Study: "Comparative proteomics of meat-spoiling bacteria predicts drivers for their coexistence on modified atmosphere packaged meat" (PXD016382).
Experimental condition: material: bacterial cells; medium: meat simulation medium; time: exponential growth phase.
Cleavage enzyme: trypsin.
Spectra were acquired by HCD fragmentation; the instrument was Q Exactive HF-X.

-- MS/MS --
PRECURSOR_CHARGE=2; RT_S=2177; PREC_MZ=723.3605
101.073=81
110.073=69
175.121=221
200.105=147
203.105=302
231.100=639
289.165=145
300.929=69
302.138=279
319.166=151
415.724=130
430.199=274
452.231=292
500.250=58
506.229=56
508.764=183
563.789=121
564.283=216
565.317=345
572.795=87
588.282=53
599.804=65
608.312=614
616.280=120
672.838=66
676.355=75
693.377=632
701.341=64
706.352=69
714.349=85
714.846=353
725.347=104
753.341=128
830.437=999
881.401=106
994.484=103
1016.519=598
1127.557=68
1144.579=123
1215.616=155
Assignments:
ion	m/z
y1	175.121
y2	289.165
y3	452.231
y4	565.317
y5	693.377
y6	830.437
y6^2	415.724
y7	1016.519
y7^2	508.764
y8	1144.579
y8^2	572.795
y9	1215.616
y9^2	608.312
y10^2	672.838
b2	231.100
b3	302.138
b4	430.199
b5	616.280
b6	753.341
b7	881.401
b8	994.484
y5-17	676.355
y7-17^2	500.250
y8-17	1127.557
y8-17^2	564.283
y9-17^2	599.804
a2	203.105
a5	588.282
a6	725.347
prec-18^2	714.349
prec-17^2	714.846
internal-AQ	200.105
imm(Q)	101.073
imm(H)	110.073
Candidate: TEAQWHQLYNR
Match probability: 99%
Alternatives: none close
Modified residues: none | Precursor error: +15.0 ppm | Share of listed intensity explained: 94% | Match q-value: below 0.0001 | Measured neutral mass: 1444.706 Da